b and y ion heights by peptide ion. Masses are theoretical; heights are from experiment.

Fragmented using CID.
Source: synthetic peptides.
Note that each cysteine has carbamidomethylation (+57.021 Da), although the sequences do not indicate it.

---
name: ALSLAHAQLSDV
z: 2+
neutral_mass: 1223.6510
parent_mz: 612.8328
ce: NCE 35
mz: [185.128,233.113,272.160,320.145,385.245,396.722,433.229,453.264,456.282,496.780,520.772,554.293,561.288,577.314,593.341,632.325,664.378,769.384,792.436,840.421,905.520,953.505,992.552,1040.537,1107.579]
intensity: [3,20,3,22,2,2,26,17,2,11,8,100,5,3,5,3,6,6,65,9,87,5,49,16,15]
ann: ["b2","y2","b3","y3","b4","b8++","y4","b9++","b5","b10++","y10++","b11++","y5","y11++","b6","y6","b7","y7","b8","y8","b9","y9","b10","y10","b11"]

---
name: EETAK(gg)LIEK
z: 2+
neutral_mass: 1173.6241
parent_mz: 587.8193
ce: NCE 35
mz: [259.092,276.155,337.161,360.140,372.734,389.239,393.703,408.253,431.177,458.777,502.324,514.767,523.298,673.315,744.461,786.399,815.499,899.483,916.546,1028.526,1045.589]
intensity: [21,40,1,5,5,52,2,19,5,62,100,14,22,20,68,14,38,26,65,46,4]
ann: ["b2","y2","b5++","b3","y5++","y3","b6++","y6++","b4","y7++","y4","b8++","y8++","b5","y5","b6","y6","b7","y7","b8","y8"]

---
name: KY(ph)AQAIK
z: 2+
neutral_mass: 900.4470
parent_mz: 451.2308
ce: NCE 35
mz: [147.113,260.197,321.636,331.234,372.132,387.183,443.169,530.330,571.228,642.265,755.349,773.359]
intensity: [7,5,1,5,7,2,100,5,3,13,22,10]
ann: ["y1","y2","b5++","y3","b2","y6++","b3","y5","b4","b5","b6","y6"]

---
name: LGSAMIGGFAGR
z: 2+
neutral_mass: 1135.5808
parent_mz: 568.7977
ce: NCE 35
mz: [171.113,175.119,232.140,258.145,303.178,329.182,404.710,450.246,460.222,483.745,507.267,512.256,564.289,630.328,677.373,687.349,808.413,834.418,879.451,905.455,962.476,966.483,1023.504]
intensity: [1,2,7,3,10,7,2,11,35,9,38,3,100,12,86,3,41,5,7,6,2,5,3]
ann: ["b2","y1","y2","b3","y3","b4","y8++","y4","b5","y10++","y5","y11++","y6","b7","y7","b8","y8","b9","y9","b10","b11","y10","y11"]

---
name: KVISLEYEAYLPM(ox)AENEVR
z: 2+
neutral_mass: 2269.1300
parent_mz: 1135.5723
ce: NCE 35
mz: [517.273,541.371,646.315,670.413,717.353,833.477,864.388,934.461,961.441,962.519,1033.556,1071.525,1074.525,1196.620,1237.588,1308.625,1309.704,1406.757,1437.668,1553.792,1600.731,1624.829,1729.774,1753.872,1842.858,1929.890]
intensity: [3,2,2,5,4,8,2,2,100,47,18,3,36,36,26,19,92,1,12,1,14,1,7,2,1,3]
ann: ["y4","b5","y5","b6","y6","b7","y7","b16++","y8","b8","b9","y18++","y9","b10","y10","y11","b11","b12","y12","b13","y13","b14","y14","b15","y15","y16"]

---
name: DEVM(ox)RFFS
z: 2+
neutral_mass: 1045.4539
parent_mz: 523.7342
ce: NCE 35
mz: [245.077,253.118,344.145,397.679,400.187,401.699,466.221,471.213,491.181,556.288,647.282,703.323,794.350,802.392,941.419]
intensity: [11,9,5,5,2,16,2,100,7,8,7,15,29,13,12]
ann: ["b2","y2","b3","b6++","y3","y6++","y7++","b7++","b4","y4","b5","y5","b6","y6","b7"]

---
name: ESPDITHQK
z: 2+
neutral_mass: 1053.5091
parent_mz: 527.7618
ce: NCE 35
mz: [217.082,257.143,275.171,314.135,371.198,412.230,419.725,429.162,454.709,463.241,513.278,542.246,626.362,643.293,741.389,780.352,838.442,908.411,925.474]
intensity: [3,3,7,1,1,11,100,2,8,21,32,4,13,2,3,5,14,5,2]
ann: ["b2","y4++","y2","b3","y6++","y3","y7++","b4","b8++","y8++","y4","b5","y5","b6","y6","b7","y7","b8","y8"]

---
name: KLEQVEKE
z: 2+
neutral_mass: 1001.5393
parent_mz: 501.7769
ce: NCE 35
mz: [148.060,242.186,276.155,371.229,381.187,405.198,428.250,437.729,598.356,632.325,727.398,761.368,855.493,874.452]
intensity: [12,9,25,22,6,19,12,25,28,19,100,41,44,59]
ann: ["y1","b2","y2","b3","y6++","y3","b7++","y7++","b5","y5","b6","y6","b7","y7"]

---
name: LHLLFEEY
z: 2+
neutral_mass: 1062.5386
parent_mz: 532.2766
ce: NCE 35
mz: [182.081,251.150,311.124,364.234,440.166,441.740,475.735,477.318,587.235,624.387,700.319,753.429,813.403,882.472]
intensity: [35,2,16,2,8,21,2,13,11,18,2,58,2,100]
ann: ["y1","b2","y2","b3","y3","b7++","y7++","b4","y4","b5","y5","b6","y6","b7"]

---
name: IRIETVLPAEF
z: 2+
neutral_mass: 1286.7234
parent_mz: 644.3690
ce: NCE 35
mz: [295.129,461.790,463.219,497.308,512.319,561.830,576.303,613.367,712.435,825.519,993.609,1122.652]
intensity: [4,2,79,3,2,30,21,3,22,100,8,4]
ann: ["y2","b8++","y4","b9++","b4","b10++","y5","b5","b6","b7","b9","b10"]

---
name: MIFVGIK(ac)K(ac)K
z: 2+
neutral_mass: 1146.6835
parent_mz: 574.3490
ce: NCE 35
mz: [245.132,300.708,317.218,329.218,378.753,392.200,416.243,452.287,487.324,491.269,501.296,508.829,548.290,600.408,657.429,661.374,756.498,831.480,903.566,1001.585,1016.650]
intensity: [23,5,15,4,4,41,6,69,33,39,12,12,29,16,100,21,41,11,80,51,6]
ann: ["b2","y4++","y2","y5++","y6++","b3","b7++","y7++","y3","b4","b8++","y8++","b5","y4","y5","b6","y6","b7","y7","b8","y8"]

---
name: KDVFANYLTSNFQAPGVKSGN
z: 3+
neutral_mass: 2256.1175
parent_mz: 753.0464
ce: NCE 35
mz: [244.129,277.114,329.680,343.198,365.198,405.209,429.227,476.250,490.266,502.762,504.278,526.774,559.783,561.299,570.290,603.299,627.312,653.823,658.352,675.346,700.846,710.365,729.389,764.875,791.897,800.394,838.409,848.918,857.448,877.431,884.437,926.965,951.493,957.971,991.013,1004.516,1007.505,1034.529,1052.541,1063.039,1118.559,1139.573,1205.591,1253.616,1306.639,1400.684,1599.780]
intensity: [3,2,20,2,6,16,3,2,3,4,3,2,2,11,2,7,4,9,100,6,30,26,37,4,32,74,8,6,12,19,3,32,10,4,15,3,10,8,4,31,3,3,2,3,1,2,4]
ann: ["b2","y3","y7++","b3","y8++","y4","y9++","b8++","b4","y10++","y5","b9++","y11++","y6","b10++","y12++","b11++","y13++","y7","b6","b12++","y14++","y8","b13++","y15++","b14++","b7","y16++","y9","b16++","y17++","b17++","b8","y18++","b18++","y10","y19++","b19++","b9","b20++","y11","b10","y12","b11","y13","b12","b14"]

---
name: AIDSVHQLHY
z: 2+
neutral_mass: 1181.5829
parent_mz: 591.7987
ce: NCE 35
mz: [182.081,185.128,300.155,319.140,349.174,387.187,398.709,432.224,442.225,486.256,499.738,501.262,556.280,560.283,623.315,697.342,751.373,796.410,864.457,883.442,998.469,1001.516]
intensity: [5,4,6,15,4,7,2,8,14,7,44,100,11,28,11,49,8,9,20,12,22,8]
ann: ["y1","b2","b3","y2","y5++","b4","y6++","y3","y7++","b5","y8++","b9++","y9++","y4","b6","y5","b7","y6","b8","y7","y8","b9"]

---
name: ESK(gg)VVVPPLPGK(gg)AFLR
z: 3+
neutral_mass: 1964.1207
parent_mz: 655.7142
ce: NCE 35
mz: [378.716,427.243,435.271,451.764,459.220,475.769,506.309,532.311,556.832,558.288,605.359,704.427,748.446,753.961,756.425,805.468,896.012,902.521,1063.615,1112.657,1209.710]
intensity: [1,1,1,62,3,2,2,3,4,2,100,10,2,8,10,1,1,21,6,3,2]
ann: ["b6++","b7++","y3","y7++","b3","b8++","y4","b9++","y9++","b4","y10++","y12++","y5","y13++","b6","y6","b15++","y7","b9","y9","y10"]